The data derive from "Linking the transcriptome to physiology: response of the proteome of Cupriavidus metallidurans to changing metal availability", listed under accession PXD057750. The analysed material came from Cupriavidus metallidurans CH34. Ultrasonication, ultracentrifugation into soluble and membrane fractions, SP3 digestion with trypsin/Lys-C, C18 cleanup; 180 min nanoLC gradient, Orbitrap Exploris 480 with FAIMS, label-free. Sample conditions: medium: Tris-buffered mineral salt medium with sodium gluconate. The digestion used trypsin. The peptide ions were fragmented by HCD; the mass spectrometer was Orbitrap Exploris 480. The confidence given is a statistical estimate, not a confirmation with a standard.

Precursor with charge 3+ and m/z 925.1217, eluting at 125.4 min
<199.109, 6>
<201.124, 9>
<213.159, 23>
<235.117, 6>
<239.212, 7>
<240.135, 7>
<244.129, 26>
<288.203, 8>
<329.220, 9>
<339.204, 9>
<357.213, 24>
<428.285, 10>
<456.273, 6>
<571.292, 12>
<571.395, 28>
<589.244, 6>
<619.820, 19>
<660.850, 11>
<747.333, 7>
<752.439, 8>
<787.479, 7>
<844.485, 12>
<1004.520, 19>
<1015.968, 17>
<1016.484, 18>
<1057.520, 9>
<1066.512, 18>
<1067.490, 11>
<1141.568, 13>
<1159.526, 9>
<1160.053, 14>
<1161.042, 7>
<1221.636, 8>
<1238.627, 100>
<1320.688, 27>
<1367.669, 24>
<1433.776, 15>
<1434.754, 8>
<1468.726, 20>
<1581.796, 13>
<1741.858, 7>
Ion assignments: 288.20 -> y2, 571.40 -> y5, 787.48 -> y7, 844.49 -> y8, 1004.52 -> y9, 1141.57 -> y10, 571.29 -> y10++, 1238.63 -> y11, 619.82 -> y11++, 1367.67 -> y12, 1468.73 -> y13, 1581.80 -> y14, 1741.86 -> y15, 1015.97 -> y18++, 1066.51 -> y19++, 1159.53 -> y20++, 213.16 -> b2, 357.21 -> b4, 456.27 -> b5, 339.20 -> b4-H2O, 329.22 -> a4, 428.29 -> a5, 235.12 -> internal-PH, 244.13 -> internal-VSG
Interpretation: LVSGVWTGTMC(cam)LTEPHC(cam)GTDLGILR
Assignment confidence: 0.99
Competing matches: none in contention
Modifications: carbamidomethylation on C11 and carbamidomethylation on C17
Bonds covered: 16 of 24
Protein match: 3-methylmercaptopropionyl-CoA dehydrogenase (Rmet_0385, Q1LRF5)
Location: 155-179
Protein's organism: Cupriavidus metallidurans
Neutral mass: 2772.343 Da
Residues the ladder does not order: L1-V2, S3-G4, G8-M10, T19-D20, L21-I23, L24-R25